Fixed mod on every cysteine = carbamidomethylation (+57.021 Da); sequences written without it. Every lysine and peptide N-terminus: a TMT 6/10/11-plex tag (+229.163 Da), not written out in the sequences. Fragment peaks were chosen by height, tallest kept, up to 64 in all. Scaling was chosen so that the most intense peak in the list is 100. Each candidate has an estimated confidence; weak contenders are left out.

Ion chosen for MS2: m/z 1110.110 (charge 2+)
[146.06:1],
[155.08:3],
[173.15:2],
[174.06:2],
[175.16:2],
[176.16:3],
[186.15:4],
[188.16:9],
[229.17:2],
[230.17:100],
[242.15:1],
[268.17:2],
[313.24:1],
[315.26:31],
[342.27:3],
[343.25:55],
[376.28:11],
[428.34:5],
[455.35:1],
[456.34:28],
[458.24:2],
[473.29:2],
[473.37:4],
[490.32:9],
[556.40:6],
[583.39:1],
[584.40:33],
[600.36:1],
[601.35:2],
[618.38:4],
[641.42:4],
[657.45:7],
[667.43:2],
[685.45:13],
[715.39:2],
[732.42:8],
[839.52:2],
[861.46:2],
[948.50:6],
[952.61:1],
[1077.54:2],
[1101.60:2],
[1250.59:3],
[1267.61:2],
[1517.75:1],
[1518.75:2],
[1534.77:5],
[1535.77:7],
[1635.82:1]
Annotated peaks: y1 = 376.28 | y2 = 490.32 | y3 = 618.38 | y4 = 732.42 | y5 = 861.46 | y6 = 948.50 | y7 = 1077.54 | y8 = 1267.61 | y11 = 1534.77 | y12 = 1635.82 | b1 = 343.25 | b2 = 456.34 | b3 = 584.40 | b4 = 685.45 | b6 = 839.52 | b7 = 952.61 | y2-NH3 = 473.29 | y3-H2O = 600.36 | y3-NH3 = 601.35 | y4-NH3 = 715.39 | y8-NH3 = 1250.59 | y11-NH3 = 1517.75 | b4-H2O = 667.43 | a1 = 315.26 | a2 = 428.34 | a3 = 556.40 | a4 = 657.45 | precursor-NH3²⁺ = 1101.60 | internal PG = 155.08 | internal IQ = 242.15 | internal PGL = 268.17 | internal PGLW[Trp->Kynurenin] = 458.24 | cleaved tag = 230.17 | y11 isotope = 1535.77
Rank 1: IIQTPGLW[Trp->Kynurenin]ESENQNK 0.90
Calculated monoisotopic mass: 2218.1999 Da
Organism: Mus musculus
Measured neutral mass: 2218.205 Da
Order taken from the database: P5-G6

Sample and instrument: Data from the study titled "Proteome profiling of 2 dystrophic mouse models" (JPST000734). The sample was sourced from Mus musculus. Experimental condition: strain: C57BL/6 background; material: tibialis anterior muscle; health: mixed: healthy and Duchenne muscular dystrophy models; time: 16 weeks of age; multiplexed genotypes: wild type, mdx, mdx52 (3 mice each); fraction: IEF fraction 59. The protein sample was treated with trypsin for digestion. Instrument used: Q Exactive. Fragmentation used: HCD.